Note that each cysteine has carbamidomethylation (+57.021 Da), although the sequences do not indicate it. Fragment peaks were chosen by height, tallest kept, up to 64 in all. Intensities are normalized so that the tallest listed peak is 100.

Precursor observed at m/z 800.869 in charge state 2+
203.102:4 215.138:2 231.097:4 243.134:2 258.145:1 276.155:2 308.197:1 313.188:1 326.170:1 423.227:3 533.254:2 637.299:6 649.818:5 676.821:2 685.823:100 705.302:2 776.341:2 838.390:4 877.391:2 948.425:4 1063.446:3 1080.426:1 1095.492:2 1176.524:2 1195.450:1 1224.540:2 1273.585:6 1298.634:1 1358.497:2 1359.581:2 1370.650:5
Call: TEPPLN[Deamidated]ATAGDQEEK
Estimated probability: 0.99
Mods: deamidation on N6
Chemical formula: C66H105N17O29
Monoisotopic mass: 1599.7264 Da
Intensity explained: 84%
Bond coverage: 10 of 14
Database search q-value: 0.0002
Measured neutral mass: 1599.723 Da
Interpreted peaks: 276.155 = y2 +EK | 533.254 = y4 +QE | 705.302 = y6 +GD | 776.341 = y7 +A | 877.391 = y8 +T | 948.425 = y9 +A | 1063.446 = y10 +N[Deamidated] | 1176.524 = y11 +L | 1273.585 = y12 +P | 637.299 = y12++ | 1370.650 = y13 +P | 685.823 = y13++ | 231.097 = b2 +TE | 258.145 = y2-H2O | 676.821 = y13-H2O++ | 203.102 = a2 | 308.197 = int(PPL) | 326.170 = int(PLN[Deamidated])

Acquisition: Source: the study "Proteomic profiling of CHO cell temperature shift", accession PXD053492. The sample was prepared from Cricetulus griseus. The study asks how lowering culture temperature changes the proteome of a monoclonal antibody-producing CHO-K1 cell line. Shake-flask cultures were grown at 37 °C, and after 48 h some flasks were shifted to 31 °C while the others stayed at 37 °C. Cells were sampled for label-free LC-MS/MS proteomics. Experimental condition: strain: CHO-K1 (monoclonal antibody producing); material: cells; medium: SFM-II; treatment: 37 °C (no shift). Protease for the digest: trypsin. Peptides were fragmented with HCD and the spectra were recorded on Orbitrap Eclipse.